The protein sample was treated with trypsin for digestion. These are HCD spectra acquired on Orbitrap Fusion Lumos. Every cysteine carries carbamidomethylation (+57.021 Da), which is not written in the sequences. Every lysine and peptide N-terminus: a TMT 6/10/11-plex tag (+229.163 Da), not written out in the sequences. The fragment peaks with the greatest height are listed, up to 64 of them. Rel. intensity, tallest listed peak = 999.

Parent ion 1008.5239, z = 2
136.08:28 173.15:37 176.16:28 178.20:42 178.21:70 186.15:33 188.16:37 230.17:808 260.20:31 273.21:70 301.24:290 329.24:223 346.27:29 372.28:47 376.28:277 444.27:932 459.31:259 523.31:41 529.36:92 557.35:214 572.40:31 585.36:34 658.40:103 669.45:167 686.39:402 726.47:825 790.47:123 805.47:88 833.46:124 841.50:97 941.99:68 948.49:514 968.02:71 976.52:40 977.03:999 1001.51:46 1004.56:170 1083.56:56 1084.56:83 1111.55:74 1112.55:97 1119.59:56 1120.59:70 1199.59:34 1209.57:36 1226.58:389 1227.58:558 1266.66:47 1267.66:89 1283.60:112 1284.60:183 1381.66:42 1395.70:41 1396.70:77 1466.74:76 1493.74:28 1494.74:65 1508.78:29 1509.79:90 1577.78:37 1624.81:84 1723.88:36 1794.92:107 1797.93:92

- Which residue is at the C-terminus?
  K, that is, lysine.

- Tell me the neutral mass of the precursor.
  In daltons, 2015.033, from (m/z − 1.00728) × 2.

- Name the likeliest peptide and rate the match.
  {"VDIEFDYDGPLM[Oxidation]K": 0.99}

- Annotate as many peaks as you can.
  imm(Y) (136.08), tag ion (230.17), a1 (301.24), b1 (329.24), y1 (376.28), b2 (444.27), y2-CH4SO (459.31), y2 (523.31), a3 (529.36), b3 (557.35), y3-CH4SO (572.40), a4 (658.40), y4-CH4SO (669.45), b4 (686.39), y5-CH4SO (726.47), y5 (790.47), a5 (805.47), b5 (833.46), y6-CH4SO (841.50), b6 (948.49), precursor-CH4SO²⁺ (976.52), y7-CH4SO (1004.56), a7 (1083.56), b7 (1111.55), b7 iso1 (1112.55), y8-CH4SO (1119.59), y8-CH4SO iso1 (1120.59), b8 (1226.58), b8 iso1 (1227.58), y9-CH4SO (1266.66), b9 (1283.60), y10-CH4SO (1395.70), b11 (1493.74), y11-CH4SO (1508.78)

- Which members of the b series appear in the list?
  b1, b2, b3, b4, b5, b6, b7, b8, b9 and b11.

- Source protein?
  4-aminobutyrate aminotransferase, mitochondrial (Abat, P61922), residues 35 to 47.